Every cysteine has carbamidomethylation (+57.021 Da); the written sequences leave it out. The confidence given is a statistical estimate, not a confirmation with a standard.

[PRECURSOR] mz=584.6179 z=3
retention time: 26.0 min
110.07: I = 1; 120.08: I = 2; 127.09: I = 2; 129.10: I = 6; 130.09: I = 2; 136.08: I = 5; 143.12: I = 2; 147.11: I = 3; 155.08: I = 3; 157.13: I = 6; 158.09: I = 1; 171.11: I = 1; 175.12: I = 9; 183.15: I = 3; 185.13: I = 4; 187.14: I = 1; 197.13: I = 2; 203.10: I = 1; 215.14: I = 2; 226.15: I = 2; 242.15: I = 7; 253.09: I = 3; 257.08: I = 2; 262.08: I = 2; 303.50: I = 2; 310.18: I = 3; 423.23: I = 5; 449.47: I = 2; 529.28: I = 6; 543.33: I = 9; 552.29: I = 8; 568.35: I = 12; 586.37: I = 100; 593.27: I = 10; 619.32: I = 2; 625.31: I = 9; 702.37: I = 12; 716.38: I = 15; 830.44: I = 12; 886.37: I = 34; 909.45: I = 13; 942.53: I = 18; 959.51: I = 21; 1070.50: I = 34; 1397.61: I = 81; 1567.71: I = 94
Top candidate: ALGLPDDCREYTSVR
Confidence: 0.90
Calculated monoisotopic mass: 1750.8308 Da
Error: +0.6 ppm
Cleavages seen: 6 of 14
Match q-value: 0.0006
Species: Chlamydomonas reinhardtii
Peak annotations: 136.08 (imm. Y), 143.12 (int LG-28), 157.13 (a2), 158.09 (y1-17), 171.11 (int LG), 175.12 (y1), 185.13 (b2), 242.15 (b3), 593.27 (y9^2+), 1070.50 (y8), 1397.61 (y11), 1567.71 (y13)

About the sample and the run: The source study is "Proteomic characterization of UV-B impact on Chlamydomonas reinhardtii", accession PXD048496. The biological source of the sample is Chlamydomonas reinhardtii. Conditions of this sample: material: cells, membrane-enriched pellet; treatment: control (UV-B blocked); time: 16 h; medium: High Salt Medium. The protein sample was treated with trypsin for digestion. The peptides were measured on Q Exactive HF.